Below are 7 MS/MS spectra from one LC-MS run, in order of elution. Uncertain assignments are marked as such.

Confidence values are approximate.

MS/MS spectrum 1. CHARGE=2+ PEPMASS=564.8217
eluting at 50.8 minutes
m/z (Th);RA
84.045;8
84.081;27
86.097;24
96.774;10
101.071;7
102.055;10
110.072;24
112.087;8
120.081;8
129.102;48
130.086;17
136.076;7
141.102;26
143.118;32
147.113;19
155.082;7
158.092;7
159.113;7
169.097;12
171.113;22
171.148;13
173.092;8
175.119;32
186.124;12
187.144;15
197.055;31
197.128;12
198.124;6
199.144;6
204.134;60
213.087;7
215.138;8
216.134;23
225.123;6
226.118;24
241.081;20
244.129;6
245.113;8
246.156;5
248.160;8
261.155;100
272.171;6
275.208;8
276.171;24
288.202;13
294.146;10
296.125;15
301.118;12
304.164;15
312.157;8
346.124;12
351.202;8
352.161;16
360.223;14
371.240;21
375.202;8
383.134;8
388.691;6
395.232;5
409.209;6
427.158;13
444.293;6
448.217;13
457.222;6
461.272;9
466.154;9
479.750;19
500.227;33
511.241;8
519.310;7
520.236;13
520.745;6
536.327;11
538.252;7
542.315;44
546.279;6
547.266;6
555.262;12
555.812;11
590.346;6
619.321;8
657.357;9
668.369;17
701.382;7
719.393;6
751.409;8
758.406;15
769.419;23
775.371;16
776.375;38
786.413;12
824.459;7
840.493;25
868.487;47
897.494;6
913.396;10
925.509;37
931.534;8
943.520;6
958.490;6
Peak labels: none
Best candidate: no confident match

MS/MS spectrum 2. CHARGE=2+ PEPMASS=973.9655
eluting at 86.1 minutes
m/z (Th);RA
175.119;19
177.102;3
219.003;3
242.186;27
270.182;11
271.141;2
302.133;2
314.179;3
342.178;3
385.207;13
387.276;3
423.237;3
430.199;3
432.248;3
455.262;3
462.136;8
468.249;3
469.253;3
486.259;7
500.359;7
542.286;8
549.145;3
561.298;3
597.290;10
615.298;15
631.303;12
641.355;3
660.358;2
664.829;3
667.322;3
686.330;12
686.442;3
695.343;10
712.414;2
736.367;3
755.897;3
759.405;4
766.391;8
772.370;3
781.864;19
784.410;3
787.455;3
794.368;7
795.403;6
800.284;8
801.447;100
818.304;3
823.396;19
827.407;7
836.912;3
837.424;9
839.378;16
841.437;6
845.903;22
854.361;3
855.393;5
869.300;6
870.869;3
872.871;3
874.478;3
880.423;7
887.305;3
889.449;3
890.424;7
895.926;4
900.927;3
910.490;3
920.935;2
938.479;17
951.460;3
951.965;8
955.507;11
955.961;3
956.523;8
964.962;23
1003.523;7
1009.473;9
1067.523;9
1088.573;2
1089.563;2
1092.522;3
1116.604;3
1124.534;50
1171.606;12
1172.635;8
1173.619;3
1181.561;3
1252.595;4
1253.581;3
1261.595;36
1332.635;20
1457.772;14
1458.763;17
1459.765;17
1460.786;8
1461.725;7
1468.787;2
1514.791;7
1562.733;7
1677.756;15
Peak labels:
| m/z | ion |
|---|---|
| 175.12 | y1 |
| 423.24 | y3 |
| 695.34 | y6 |
| 766.39 | y7 |
| 837.42 | y8 |
| 938.48 | y9 |
| 1067.52 | y10 |
| 1124.53 | y11 |
| 1261.60 | y12 |
| 631.30 | y12++ |
| 1332.64 | y13 |
| 1562.73 | y15 |
| 781.86 | y15++ |
| 1677.76 | y16 |
| 839.38 | y16++ |
| 895.93 | y17++ |
| 270.18 | b2 |
| 385.21 | b3 |
| 486.26 | b4 |
| 615.30 | b5 |
| 686.33 | b6 |
| 823.40 | b7 |
| 880.42 | b8 |
| 1009.47 | b9 |
| 1181.56 | b11 |
| 1252.60 | b12 |
| 468.25 | b4-H2O |
| 597.29 | b5-H2O |
| 242.19 | a2 |
| 795.40 | a7 |
| 964.96 | p-H2O++ |
| 302.13 | int TEA |
Best candidate: (+57.02)-VIDTEAHGETAAGSQTFR
Probability: 0.85
Next best: other (0.15)
PTMs: carbamidomethylation on the N-terminus; Mass error: +1.8 ppm; Matched intensity: 49%

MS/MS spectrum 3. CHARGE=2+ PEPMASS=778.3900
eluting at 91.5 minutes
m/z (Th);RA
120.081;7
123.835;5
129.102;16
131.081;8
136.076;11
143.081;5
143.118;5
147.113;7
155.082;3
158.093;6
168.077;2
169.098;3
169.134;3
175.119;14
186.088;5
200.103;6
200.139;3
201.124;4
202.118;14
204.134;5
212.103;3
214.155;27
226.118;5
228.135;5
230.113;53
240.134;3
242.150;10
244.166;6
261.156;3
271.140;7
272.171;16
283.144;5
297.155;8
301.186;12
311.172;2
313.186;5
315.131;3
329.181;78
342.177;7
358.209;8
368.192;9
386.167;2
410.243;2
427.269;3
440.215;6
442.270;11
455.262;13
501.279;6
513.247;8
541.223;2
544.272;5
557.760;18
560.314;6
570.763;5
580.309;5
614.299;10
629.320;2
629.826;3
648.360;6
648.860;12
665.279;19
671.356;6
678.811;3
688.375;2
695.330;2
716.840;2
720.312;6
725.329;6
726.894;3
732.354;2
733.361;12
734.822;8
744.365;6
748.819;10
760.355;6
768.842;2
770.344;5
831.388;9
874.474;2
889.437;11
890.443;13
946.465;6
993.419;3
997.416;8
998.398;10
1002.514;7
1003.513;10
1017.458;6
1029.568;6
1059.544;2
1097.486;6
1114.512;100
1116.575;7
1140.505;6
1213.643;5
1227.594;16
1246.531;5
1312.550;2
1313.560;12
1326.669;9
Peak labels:
| m/z | ion |
|---|---|
| 175.12 | y1 |
| 744.37 | y7 |
| 831.39 | y8 |
| 1017.46 | y10 |
| 1114.51 | y11 |
| 557.76 | y11++ |
| 1227.59 | y12 |
| 614.30 | y12++ |
| 1326.67 | y13 |
| 230.11 | b2 |
| 329.18 | b3 |
| 442.27 | b4 |
| 158.09 | y1-NH3 |
| 1097.49 | y11-NH3 |
| 212.10 | b2-H2O |
| 311.17 | b3-H2O |
| 131.08 | a1 |
| 202.12 | a2 |
| 301.19 | a3 |
| 143.08 | int AA |
| 155.08 | int PG |
| 226.12 | int PQ |
Best candidate: (+57.02)-TAVLPGESPQSAADR
Probability: 0.65
Next best: other (0.35)

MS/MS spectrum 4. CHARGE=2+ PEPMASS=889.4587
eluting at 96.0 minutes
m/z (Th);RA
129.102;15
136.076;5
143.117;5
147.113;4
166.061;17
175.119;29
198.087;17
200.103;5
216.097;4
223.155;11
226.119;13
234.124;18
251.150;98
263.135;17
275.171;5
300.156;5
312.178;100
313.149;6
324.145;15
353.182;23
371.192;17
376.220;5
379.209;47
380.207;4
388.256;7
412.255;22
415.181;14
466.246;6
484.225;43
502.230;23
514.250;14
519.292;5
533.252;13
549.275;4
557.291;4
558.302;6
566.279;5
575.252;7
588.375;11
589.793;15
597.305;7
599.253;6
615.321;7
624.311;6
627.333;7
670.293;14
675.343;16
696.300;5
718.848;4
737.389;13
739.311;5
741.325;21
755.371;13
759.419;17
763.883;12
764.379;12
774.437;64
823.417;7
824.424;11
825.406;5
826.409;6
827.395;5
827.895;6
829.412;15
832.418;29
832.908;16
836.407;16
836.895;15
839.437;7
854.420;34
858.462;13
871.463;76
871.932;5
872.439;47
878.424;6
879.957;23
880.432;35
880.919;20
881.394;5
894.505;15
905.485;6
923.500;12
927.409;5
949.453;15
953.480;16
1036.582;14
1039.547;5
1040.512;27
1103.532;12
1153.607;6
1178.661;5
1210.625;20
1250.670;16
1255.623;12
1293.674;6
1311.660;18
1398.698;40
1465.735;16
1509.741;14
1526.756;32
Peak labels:
| m/z | ion |
|---|---|
| 175.12 | y1 |
| 312.18 | y2 |
| 484.23 | y4 |
| 599.25 | y5 |
| 670.29 | y6 |
| 741.33 | y7 |
| 854.42 | y8 |
| 953.48 | y9 |
| 1040.51 | y10 |
| 1153.61 | y11 |
| 1210.63 | y12 |
| 1311.66 | y13 |
| 1398.70 | y14 |
| 1526.76 | y15 |
| 763.88 | y15++ |
| 832.42 | y16++ |
| 251.15 | b2 |
| 379.21 | b3 |
| 466.25 | b4 |
| 624.31 | b6 |
| 737.39 | b7 |
| 824.42 | b8 |
| 923.50 | b9 |
| 1036.58 | b10 |
| 1178.66 | b12 |
| 1293.67 | b13 |
| 1465.74 | b15 |
| 836.41 | y8-H2O |
| 597.31 | y12-NH3++ |
| 1509.74 | y15-NH3 |
| 755.37 | y15-NH3++ |
| 823.42 | y16-H2O++ |
| 549.28 | b5-H2O |
| 905.49 | b9-H2O |
| 223.16 | a2 |
| 879.96 | p-H2O++ |
| 880.43 | p-NH3++ |
| 198.09 | int QS-H2O |
| 216.10 | int QS |
| 371.19 | int LAAD |
| 764.38 | y15++ M+1 |
Best candidate: LHQSTGLSVLAADGDHR as its M+1 isotope
Probability: 0.99
Next best: none
PTMs: none; Matched intensity: 53%

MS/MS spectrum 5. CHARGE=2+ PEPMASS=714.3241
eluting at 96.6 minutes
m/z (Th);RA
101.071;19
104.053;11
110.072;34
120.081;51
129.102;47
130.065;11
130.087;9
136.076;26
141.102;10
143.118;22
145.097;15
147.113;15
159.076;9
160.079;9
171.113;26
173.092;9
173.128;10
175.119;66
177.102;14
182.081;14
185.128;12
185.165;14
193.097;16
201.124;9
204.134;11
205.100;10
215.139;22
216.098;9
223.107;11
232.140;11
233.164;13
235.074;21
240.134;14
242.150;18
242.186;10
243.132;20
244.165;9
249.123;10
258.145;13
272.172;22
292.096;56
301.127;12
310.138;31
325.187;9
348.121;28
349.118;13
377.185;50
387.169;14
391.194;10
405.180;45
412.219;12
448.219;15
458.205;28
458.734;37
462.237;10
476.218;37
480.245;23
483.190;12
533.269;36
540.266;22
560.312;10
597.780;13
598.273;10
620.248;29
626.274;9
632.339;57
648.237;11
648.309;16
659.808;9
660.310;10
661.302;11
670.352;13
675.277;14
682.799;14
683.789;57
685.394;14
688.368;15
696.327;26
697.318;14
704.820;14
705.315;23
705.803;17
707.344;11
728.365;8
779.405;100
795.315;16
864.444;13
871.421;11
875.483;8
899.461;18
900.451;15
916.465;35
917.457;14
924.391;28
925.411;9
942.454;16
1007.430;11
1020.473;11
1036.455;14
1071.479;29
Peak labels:
| m/z | ion |
|---|---|
| 175.12 | y1 |
| 391.19 | y3 |
| 462.24 | y4 |
| 533.27 | y5 |
| 632.34 | y6 |
| 779.41 | y7 |
| 916.47 | y8 |
| 458.73 | y8++ |
| 540.27 | y9++ |
| 597.78 | y10++ |
| 648.31 | y11++ |
| 348.12 | b3 |
| 648.24 | b5 |
| 795.32 | b6 |
| 1036.46 | b9 |
| 205.10 | a2 |
| 620.25 | a5 |
| 704.82 | p-H2O++ |
| 705.32 | p-NH3++ |
| 242.15 | int VAA |
| 104.05 | M immonium |
| 110.07 | H immonium |
| 120.08 | F immonium |
| 136.08 | Y immonium |
Best candidate: MTDYHFVAASER as its M+1 isotope
Probability: 0.99
Next best: none
PTMs: none; Matched intensity: 35%

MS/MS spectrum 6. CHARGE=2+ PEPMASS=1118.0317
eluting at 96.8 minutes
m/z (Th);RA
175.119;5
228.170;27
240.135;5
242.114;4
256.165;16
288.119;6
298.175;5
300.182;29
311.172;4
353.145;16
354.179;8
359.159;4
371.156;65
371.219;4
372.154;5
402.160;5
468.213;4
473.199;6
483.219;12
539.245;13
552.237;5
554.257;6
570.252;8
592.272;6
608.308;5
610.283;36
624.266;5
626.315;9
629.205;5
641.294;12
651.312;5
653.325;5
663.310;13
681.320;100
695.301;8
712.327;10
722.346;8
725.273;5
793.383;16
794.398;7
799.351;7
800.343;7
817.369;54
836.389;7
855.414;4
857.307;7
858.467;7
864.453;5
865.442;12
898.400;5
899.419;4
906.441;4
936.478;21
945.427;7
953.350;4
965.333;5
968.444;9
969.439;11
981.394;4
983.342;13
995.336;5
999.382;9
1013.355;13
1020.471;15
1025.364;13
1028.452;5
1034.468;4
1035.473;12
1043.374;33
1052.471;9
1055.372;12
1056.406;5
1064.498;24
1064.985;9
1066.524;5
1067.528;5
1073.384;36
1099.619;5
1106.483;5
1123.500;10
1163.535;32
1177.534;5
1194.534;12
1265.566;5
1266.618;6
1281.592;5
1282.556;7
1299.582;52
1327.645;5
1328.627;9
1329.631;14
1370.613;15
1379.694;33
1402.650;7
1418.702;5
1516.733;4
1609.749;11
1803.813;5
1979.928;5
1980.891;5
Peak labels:
| m/z | ion |
|---|---|
| 817.37 | y9 |
| 945.43 | y10 |
| 1299.58 | y13 |
| 1370.61 | y14 |
| 1609.75 | y17 |
| 256.17 | b2 |
| 626.32 | b6 |
| 794.40 | b8 |
| 865.44 | b9 |
| 936.48 | b10 |
| 1418.70 | b14 |
| 359.16 | y4-H2O |
| 799.35 | y9-H2O |
| 800.34 | y9-NH3 |
| 1282.56 | y13-NH3 |
| 608.31 | b6-H2O |
| 228.17 | a2 |
| 240.14 | int PAA |
| 242.11 | int PGS |
| 288.12 | int SEA |
| 311.17 | int PAAA |
| 354.18 | int PAAN |
| 371.16 | int PGSE |
| 402.16 | int ANSE |
| 483.22 | int PQEQ |
| 539.25 | int PGSEPA |
| 570.25 | int PAANSE |
| 651.31 | int PQEQPA |
Best candidate: (+57.02)-VVPGSEPAAAPQEQPAANSEAAS
Probability: 0.40
Next best: other (0.60)

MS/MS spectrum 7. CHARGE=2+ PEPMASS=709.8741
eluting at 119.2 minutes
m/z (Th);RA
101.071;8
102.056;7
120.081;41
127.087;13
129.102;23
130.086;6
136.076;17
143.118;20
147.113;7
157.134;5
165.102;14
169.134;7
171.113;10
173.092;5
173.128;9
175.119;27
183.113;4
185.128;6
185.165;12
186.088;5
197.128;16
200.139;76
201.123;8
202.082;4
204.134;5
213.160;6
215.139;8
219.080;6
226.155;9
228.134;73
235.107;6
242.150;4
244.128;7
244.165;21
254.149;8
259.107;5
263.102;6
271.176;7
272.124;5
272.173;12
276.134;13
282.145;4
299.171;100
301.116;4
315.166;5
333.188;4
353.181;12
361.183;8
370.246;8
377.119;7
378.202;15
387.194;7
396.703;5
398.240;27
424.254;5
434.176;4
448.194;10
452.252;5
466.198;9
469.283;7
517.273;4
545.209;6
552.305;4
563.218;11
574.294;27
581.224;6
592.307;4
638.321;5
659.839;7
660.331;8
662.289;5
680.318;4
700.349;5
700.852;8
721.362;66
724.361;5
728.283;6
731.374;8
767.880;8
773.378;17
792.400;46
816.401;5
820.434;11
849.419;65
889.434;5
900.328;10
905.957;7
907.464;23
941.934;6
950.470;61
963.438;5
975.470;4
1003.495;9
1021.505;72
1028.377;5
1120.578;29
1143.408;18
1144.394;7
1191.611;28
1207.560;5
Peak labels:
| m/z | ion |
|---|---|
| 175.12 | y1 |
| 333.19 | y3 |
| 638.32 | y6 |
| 792.40 | y8 |
| 396.70 | y8++ |
| 849.42 | y9 |
| 950.47 | y10 |
| 1021.51 | y11 |
| 1120.58 | y12 |
| 1191.61 | y13 |
| 228.13 | b2 |
| 299.17 | b3 |
| 398.24 | b4 |
| 1003.50 | y11-H2O |
| 820.43 | b10-H2O |
| 200.14 | a2 |
| 271.18 | a3 |
| 370.25 | a4 |
| 143.12 | int AV-CO |
| 157.13 | int LA-CO |
| 171.11 | int AV |
| 173.09 | int AT |
| 185.13 | int LA |
| 242.15 | int AVA |
| 120.08 | F immonium |
Best candidate: (+57.02)-GLAVATGPGGFTGTR
Probability: 0.65
Next best: other (0.35)

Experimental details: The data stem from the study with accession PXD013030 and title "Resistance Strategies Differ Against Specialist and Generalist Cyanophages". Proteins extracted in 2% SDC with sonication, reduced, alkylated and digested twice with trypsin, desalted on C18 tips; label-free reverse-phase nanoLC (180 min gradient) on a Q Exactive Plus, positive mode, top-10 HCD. Sample conditions: organism: Synechococcus; treatment: cyanophage infection. Enzyme: trypsin. Peptides were fragmented with HCD.